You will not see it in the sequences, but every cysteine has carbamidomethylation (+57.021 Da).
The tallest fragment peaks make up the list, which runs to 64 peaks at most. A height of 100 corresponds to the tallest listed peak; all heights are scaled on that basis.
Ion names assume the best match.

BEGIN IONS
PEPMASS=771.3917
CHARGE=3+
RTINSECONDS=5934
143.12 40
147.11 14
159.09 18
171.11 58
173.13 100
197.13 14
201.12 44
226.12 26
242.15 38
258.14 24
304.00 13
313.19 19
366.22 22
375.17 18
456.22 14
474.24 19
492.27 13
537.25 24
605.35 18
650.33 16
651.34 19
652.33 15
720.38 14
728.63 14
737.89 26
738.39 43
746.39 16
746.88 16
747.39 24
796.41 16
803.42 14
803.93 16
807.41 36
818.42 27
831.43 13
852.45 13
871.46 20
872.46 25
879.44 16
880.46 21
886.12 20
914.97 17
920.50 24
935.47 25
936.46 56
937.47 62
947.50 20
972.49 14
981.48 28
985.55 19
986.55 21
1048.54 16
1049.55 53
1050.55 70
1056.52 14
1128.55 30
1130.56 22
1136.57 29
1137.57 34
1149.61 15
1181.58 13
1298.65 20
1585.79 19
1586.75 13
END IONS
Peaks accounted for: 366.22 is y3 +PHL; 818.42 is y7; 981.48 is y8 +Y; 1128.55 is y9 +F; 1298.65 is y11 +GL; 1585.79 is y14 +SAE; 1056.52 is y20^2; 201.12 is b2 +TV; 258.14 is b3 +G; 796.41 is b9-H2O; 173.13 is a2
Sequences that fit: {"TVGLGDAISAEGLFYSEVHPHL": 0.90}
Chemical formula: C105H158N26O33; Calculated mass: 2311.1485 Da; Error: +2.1 ppm; Share of listed intensity explained: 21%; Backbone bonds with an ion: 8 of 21; From protein: ADP-dependent glucokinase (ADPGK, A2VE47); Neutral mass: 2311.153 Da

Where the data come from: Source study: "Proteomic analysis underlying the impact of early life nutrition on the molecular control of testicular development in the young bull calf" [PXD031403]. The sample material stems from Bos taurus. Sample conditions: material: testes parenchyma. Proteolysis: trypsin. Mass spectrometer Q Exactive, fragmentation HCD.